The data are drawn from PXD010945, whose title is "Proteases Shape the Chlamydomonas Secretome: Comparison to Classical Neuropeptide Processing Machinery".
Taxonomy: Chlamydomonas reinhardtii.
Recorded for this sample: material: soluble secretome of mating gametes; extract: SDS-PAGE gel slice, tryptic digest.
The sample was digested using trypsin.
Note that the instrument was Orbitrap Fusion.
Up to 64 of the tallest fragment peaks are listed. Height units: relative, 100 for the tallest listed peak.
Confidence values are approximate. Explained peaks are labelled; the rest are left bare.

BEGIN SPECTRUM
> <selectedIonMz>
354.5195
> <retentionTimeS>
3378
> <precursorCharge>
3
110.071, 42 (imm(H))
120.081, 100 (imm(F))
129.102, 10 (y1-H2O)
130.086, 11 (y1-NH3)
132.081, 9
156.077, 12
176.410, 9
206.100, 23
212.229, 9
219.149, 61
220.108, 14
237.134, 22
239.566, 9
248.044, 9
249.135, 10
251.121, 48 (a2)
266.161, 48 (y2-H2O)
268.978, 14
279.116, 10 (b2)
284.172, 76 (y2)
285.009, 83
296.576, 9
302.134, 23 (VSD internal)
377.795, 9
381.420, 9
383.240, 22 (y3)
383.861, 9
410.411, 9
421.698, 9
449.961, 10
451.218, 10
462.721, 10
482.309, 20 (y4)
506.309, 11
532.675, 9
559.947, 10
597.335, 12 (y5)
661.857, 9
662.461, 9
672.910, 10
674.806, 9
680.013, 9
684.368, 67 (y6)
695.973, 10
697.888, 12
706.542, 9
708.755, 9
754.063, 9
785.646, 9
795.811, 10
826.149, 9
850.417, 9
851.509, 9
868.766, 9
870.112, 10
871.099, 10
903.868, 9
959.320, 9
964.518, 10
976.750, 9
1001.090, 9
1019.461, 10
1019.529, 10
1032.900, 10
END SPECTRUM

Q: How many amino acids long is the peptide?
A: A total of 9 residues.

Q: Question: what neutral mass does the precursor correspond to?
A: The expression (m/z − 1.00728) × 3 evaluates to 1060.537 Da.

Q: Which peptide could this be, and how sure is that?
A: {"MFVSDVVHK": "99%"}

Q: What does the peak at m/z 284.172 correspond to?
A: For m/z 284.172, the assignment is y2: the last 2 residues (HK), charge 1+.

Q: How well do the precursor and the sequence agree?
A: The calculated m/z is 354.5198, so the error is -0.8 ppm.